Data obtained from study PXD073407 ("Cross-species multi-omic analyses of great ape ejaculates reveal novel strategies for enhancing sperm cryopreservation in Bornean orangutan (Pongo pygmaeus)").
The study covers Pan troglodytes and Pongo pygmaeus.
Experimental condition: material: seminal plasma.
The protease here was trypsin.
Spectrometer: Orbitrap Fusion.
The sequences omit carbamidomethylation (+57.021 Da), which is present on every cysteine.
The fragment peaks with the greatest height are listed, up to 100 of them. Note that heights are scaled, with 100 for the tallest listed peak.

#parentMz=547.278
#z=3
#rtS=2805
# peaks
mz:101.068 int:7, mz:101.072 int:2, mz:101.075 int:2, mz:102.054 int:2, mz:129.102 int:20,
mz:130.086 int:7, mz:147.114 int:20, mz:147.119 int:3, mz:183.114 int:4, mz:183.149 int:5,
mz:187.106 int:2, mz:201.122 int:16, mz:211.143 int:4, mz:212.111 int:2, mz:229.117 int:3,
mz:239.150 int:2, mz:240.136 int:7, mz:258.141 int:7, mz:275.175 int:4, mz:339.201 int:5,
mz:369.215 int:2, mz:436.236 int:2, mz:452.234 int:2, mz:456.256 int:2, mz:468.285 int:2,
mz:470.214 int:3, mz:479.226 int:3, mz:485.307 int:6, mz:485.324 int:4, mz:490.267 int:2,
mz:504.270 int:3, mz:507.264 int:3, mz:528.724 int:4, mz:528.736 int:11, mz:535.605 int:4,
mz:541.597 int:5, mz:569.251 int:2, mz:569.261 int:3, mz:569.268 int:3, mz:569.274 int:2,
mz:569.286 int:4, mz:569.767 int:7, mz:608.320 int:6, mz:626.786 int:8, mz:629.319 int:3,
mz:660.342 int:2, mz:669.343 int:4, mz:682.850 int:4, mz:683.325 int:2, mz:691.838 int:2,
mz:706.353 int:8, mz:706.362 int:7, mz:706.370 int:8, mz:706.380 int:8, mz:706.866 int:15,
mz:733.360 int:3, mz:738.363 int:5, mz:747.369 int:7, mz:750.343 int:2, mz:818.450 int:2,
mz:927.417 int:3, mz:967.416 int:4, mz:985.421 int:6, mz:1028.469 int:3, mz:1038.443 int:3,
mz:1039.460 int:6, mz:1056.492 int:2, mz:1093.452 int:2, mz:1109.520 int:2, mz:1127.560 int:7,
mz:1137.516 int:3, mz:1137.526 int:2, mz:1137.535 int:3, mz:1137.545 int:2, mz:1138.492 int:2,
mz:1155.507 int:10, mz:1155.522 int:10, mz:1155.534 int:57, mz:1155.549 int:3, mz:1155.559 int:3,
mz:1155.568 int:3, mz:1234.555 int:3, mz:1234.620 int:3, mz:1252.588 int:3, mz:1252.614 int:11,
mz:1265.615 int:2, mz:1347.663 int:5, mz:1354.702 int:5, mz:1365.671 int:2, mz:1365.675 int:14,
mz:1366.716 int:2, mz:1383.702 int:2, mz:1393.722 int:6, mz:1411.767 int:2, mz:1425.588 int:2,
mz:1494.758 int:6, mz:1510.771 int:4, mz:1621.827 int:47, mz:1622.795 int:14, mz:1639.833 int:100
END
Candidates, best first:
  EVGPPLPQEAVPLQK plus a calcium ion in place of two protons (+37.947 Da), site not determined (highly likely)
Fragment assignments: [(1639.833, "precursor"), (1155.534, "b11"), (147.114, "y1"), (129.102, "y1-H2O"), (201.122, "a2"), (706.370, "y13(2+)"), (258.141, "a3"), (130.086, "y1-NH3"), (985.421, "b9"), (1039.460, "b10-NH3"), (485.307, "y4"), (1393.722, "y13-H2O"), (1354.702, "y12"), (339.201, "internal LPQ"), (1347.663, "b13-H2O"), (669.343, "y12-NH3(2+)"), (967.416, "b9-H2O"), (275.175, "y2"), (1510.771, "y14"), (629.319, "y11(2+)"), (1234.555, "b12-H2O"), (1252.588, "b12"), (229.117, "b2"), (1038.443, "b10-H2O"), (504.270, "y14(3+)"), (101.072, "imm(Q)"), (1365.671, "b13"), (468.285, "y4-NH3"), (1138.492, "b11-NH3"), (102.054, "a1"), (1137.526, "b11-H2O"), (818.450, "b8")]